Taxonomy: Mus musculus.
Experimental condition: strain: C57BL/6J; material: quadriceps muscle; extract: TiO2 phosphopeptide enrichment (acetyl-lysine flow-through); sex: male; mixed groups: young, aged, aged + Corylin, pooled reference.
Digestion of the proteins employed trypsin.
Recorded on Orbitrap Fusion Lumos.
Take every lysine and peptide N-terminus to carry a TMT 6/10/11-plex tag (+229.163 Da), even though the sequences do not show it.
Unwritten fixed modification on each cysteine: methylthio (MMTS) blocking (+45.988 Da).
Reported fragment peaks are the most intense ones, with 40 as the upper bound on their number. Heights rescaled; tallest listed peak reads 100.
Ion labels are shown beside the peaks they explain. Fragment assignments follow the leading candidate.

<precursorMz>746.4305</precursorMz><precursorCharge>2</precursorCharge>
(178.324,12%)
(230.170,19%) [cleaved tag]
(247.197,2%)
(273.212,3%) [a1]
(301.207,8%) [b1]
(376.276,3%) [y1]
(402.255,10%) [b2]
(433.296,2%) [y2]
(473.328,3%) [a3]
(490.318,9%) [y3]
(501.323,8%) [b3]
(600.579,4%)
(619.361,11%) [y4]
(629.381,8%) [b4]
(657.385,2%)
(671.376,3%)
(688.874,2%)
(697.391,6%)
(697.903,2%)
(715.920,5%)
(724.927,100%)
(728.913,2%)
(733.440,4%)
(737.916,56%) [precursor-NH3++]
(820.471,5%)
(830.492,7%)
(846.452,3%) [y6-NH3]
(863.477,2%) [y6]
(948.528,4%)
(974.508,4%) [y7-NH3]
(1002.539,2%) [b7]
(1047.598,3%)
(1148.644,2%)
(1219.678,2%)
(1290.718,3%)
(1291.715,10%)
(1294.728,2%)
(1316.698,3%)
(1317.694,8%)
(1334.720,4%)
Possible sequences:
- ATVQSR[Deamidated]EGGK - more likely than not, 80%
- anything else - less likely, 20%